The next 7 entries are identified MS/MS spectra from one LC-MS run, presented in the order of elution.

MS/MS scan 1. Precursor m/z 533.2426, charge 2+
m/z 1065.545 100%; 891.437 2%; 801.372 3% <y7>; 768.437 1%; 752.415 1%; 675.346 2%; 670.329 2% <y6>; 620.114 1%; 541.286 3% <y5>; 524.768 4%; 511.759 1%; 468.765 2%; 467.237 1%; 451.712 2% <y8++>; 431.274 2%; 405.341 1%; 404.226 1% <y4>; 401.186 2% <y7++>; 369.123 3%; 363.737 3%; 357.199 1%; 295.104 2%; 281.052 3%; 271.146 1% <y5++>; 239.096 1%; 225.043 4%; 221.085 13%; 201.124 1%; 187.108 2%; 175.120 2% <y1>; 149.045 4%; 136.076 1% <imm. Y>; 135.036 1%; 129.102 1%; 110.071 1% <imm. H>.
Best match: YTMEHGATR
Match probability: 90%
Competing matches: n/a

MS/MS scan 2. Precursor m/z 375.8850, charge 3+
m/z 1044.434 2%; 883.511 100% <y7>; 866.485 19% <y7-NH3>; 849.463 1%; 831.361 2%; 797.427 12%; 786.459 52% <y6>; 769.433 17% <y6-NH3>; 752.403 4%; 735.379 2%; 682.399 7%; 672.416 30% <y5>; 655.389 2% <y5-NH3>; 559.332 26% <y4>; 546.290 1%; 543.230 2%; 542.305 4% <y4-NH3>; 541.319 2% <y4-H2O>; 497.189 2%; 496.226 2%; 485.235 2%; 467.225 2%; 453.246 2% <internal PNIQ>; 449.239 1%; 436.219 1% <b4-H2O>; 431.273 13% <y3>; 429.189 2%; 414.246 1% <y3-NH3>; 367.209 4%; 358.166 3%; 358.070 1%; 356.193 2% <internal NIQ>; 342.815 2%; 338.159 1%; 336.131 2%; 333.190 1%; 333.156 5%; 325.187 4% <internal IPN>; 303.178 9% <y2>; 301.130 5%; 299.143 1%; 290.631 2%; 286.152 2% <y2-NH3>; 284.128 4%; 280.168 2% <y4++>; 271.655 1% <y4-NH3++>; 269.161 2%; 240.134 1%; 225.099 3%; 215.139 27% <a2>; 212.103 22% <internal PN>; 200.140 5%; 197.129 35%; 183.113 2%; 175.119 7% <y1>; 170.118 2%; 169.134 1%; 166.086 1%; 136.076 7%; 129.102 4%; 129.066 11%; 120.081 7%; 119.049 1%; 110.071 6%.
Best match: EIPNIQKQR
Match probability: 99%
Competing matches: n/a

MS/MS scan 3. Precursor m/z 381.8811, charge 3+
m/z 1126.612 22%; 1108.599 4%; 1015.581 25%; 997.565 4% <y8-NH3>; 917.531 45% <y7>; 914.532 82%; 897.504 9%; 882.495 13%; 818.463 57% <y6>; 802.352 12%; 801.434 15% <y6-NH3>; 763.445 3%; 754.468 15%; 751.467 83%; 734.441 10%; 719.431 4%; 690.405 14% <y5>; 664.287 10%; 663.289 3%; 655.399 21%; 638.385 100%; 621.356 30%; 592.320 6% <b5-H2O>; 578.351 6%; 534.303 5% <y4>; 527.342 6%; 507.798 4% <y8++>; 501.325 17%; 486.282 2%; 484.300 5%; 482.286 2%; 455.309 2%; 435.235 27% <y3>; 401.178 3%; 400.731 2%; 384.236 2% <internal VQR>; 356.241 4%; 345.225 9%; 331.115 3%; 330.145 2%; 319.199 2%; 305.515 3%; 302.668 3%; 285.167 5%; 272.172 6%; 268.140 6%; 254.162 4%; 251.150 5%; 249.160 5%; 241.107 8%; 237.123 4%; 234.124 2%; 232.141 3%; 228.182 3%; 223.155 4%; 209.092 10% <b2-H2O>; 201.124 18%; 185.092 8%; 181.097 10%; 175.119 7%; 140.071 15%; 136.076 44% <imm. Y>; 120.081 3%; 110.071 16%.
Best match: EPVQRVPRY
Match probability: 99%
Competing matches: n/a
Another precursor seems to contribute: ETYLHRIGR (3+, m/z 382.21): 175.119 -> y1; 232.141 -> y2; 345.225 -> y3; 501.325 -> y4; 638.385 -> y5; 751.467 -> y6; 914.532 -> y7; 1015.581 -> y8

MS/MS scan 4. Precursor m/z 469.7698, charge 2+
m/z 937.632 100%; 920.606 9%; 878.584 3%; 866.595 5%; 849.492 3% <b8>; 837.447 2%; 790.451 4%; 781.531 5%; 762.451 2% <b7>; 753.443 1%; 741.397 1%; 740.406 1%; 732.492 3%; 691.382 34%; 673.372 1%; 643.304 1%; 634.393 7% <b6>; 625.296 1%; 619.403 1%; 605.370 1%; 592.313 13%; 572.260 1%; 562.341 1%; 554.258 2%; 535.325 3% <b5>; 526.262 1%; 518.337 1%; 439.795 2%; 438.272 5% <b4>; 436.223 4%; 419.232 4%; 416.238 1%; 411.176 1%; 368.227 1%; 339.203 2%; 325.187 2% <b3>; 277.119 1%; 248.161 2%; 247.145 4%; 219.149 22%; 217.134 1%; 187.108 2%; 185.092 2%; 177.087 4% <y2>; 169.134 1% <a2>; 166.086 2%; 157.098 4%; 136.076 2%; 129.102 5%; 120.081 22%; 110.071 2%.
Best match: VPQLPVQSA
Match probability: 85%
Competing matches: n/a

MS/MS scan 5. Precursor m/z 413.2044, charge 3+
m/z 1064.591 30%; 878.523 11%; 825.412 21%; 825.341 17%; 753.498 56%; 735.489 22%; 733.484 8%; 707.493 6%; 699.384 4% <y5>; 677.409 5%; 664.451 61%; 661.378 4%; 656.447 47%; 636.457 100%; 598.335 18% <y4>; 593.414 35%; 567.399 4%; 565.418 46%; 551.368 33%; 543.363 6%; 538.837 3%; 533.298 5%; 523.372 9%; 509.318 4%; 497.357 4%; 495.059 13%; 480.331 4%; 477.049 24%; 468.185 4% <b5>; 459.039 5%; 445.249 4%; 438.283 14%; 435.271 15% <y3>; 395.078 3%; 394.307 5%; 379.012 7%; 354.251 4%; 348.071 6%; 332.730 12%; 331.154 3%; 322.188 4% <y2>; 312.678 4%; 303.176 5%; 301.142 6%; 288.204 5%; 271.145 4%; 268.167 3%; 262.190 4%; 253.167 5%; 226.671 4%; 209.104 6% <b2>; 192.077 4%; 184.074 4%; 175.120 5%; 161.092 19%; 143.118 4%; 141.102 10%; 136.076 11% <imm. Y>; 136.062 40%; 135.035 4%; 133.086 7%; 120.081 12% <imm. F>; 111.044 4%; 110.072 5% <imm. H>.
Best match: AHDGSATYLRF
Match probability: 90%
Competing matches: n/a

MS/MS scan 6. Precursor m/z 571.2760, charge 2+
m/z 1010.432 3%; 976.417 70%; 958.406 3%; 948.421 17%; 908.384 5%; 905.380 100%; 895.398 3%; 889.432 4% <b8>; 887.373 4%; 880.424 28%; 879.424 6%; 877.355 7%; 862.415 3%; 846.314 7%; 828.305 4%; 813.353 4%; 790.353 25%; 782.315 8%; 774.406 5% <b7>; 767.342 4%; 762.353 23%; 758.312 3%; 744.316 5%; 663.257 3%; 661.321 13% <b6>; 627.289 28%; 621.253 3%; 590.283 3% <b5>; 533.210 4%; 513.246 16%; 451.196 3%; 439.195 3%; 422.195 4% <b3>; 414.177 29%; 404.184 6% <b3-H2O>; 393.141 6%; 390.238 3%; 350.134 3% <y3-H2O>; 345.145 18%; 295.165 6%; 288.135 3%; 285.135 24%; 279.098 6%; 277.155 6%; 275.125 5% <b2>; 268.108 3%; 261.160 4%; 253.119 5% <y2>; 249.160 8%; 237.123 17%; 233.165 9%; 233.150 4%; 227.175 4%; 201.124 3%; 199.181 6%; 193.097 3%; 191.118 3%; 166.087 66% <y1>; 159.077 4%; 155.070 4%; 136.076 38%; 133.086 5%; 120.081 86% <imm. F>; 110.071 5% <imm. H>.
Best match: HHFPAAIDSF
Match probability: 99%
Competing matches: n/a
Another precursor seems to contribute: FHEVGGYDAF (2+, m/z 571.25): 237.123 -> y2; 285.135 -> b2; 414.177 -> b3; 513.246 -> b4; 627.289 -> b6; 790.353 -> b7; 905.380 -> b8; 976.417 -> b9

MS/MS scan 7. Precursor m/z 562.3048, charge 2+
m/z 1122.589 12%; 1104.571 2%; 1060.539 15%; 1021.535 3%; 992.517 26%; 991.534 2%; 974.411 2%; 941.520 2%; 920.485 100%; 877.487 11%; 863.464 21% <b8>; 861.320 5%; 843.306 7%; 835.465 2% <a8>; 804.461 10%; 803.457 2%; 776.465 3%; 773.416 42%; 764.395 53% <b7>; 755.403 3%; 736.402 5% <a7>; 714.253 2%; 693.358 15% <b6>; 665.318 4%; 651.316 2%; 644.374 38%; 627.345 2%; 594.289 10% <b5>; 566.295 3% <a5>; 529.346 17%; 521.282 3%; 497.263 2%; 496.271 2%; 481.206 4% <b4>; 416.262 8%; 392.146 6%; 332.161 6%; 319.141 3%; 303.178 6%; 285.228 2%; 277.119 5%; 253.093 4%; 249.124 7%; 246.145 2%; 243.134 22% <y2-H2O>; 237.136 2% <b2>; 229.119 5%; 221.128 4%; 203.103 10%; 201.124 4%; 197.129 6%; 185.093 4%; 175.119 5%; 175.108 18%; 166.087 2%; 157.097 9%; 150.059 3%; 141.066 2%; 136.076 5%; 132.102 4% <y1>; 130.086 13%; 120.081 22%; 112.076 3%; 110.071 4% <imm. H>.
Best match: VHEDIVAVEL
Match probability: 99%
Competing matches: n/a
Another precursor seems to contribute: TTFEDLIQR (2+, m/z 561.79): 175.119 -> y1; 203.103 -> b2; 303.178 -> y2; 416.262 -> y3; 529.346 -> y4; 644.374 -> y5; 773.416 -> y6; 920.485 -> y7; 1021.535 -> y8

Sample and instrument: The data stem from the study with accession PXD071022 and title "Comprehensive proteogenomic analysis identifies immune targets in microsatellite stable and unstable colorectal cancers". organism=Homo sapiens. The sample: material: primary tumor tissue (colon); clinical group: colorectal adenocarcinoma; extract: HLA class I peptides (W6/32 immunoprecipitation). The analysis was done without digesting the sample with a protease. Spectra from Orbitrap Ascend.